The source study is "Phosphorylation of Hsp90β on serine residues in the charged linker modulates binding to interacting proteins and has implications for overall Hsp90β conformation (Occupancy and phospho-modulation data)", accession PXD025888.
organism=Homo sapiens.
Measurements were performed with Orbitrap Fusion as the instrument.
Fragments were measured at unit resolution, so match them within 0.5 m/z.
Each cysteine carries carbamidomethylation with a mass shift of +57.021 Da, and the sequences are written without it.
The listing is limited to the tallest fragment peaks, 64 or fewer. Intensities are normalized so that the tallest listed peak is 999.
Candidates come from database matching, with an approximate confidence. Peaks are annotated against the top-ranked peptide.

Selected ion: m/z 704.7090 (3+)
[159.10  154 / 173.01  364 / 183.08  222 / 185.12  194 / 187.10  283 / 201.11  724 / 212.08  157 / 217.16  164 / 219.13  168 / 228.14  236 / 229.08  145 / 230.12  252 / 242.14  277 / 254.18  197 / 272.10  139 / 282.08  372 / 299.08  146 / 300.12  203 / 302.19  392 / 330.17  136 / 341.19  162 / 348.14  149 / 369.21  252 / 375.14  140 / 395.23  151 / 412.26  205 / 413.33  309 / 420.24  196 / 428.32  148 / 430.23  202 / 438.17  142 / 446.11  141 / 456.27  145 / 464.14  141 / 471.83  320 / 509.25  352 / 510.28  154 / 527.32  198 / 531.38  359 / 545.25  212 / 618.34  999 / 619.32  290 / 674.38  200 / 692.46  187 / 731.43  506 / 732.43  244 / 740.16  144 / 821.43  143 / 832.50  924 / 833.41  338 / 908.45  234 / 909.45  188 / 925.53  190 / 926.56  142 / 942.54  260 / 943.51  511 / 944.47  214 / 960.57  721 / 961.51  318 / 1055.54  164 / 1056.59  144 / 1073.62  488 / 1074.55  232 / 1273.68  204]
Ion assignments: 302.19 = y2 +FK[Label:13C(6)15N(2)], 430.23 = y3 +Q, 531.38 = y4 +T, 618.34 = y5 +S, 731.43 = y6 +L, 832.50 = y7 +T, 960.57 = y8 +Q, 1073.62 = y9 +L, 1273.68 = y11 +SL, 201.11 = b2 +EA, 300.12 = b3 +V, 545.25 = b6 +SSA, 692.46 = b7 +F, 412.26 = y3-H2O, 942.54 = y8-H2O, 943.51 = y8-NH3, 183.08 = b2-H2O, 282.08 = b3-H2O, 369.21 = b4-H2O, 456.27 = b5-H2O, 527.32 = b6-H2O, 674.38 = b7-H2O, 821.43 = b8-H2O, 908.45 = b9-H2O, 173.01 = a2, 272.10 = a3, 619.32 = y5 isotope, 732.43 = y6 isotope, 833.41 = y7 isotope, 944.47 = y8-NH3 isotope, 961.51 = y8 isotope, 1074.55 = y9 isotope
Candidate peptides:
  EAVSSAFFSLLQTLSTQFK[Label:13C(6)15N(2)] [0.99]
Molecular formula: C91[13C]6H150N20[15N]2O30
Matched intensity: 65%
Backbone bonds with an ion: 13 of 18
Protein: Myb-binding protein 1A (MYBBP1A, Q9BQG0)
Organism: Homo sapiens
Observed mass: 2111.105 Da